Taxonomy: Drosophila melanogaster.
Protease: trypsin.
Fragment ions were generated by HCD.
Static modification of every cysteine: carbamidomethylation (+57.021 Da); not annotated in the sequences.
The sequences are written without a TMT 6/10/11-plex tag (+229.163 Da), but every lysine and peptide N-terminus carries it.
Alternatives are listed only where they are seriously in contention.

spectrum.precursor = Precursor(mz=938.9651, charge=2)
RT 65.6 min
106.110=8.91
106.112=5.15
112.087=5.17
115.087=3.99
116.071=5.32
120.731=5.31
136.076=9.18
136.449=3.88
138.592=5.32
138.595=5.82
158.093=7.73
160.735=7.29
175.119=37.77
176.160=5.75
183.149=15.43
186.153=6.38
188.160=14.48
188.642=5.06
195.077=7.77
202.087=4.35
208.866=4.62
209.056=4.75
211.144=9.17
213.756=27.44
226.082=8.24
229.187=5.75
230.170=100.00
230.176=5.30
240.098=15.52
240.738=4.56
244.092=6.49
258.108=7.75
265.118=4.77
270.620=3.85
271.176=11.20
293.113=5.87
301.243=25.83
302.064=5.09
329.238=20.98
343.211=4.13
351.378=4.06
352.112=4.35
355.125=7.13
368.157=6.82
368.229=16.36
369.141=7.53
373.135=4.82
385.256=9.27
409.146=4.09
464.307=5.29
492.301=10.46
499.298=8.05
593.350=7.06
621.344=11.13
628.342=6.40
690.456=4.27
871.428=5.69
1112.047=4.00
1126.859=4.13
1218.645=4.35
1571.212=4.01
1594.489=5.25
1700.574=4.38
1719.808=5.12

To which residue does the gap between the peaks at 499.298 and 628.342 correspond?
That is a gap of 129.044, so it matches glutamate (E) (residue mass 129.043).

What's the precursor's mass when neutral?
First m/z − 1.00728, then × 2: 1875.916 Da.

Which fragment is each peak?
- 230.170: tag ion
- 175.119: y1
- 301.243: a1
- 329.238: b1
- 368.229: y3-NH3
- 271.176: y2-NH3
- 621.344: b3
- 492.301: b2
- 385.256: y3
- 136.076: imm(Y)
- 499.298: y4
- 158.093: y1-NH3
- 355.125: internal ENE-H2O
- 593.350: a3
- 628.342: y5
- 871.428: y7
- 464.307: a2
- 112.087: imm(R-NH3)
- 373.135: internal ENE

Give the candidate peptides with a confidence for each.
VYEQQENEENPLR
Confidence: 0.99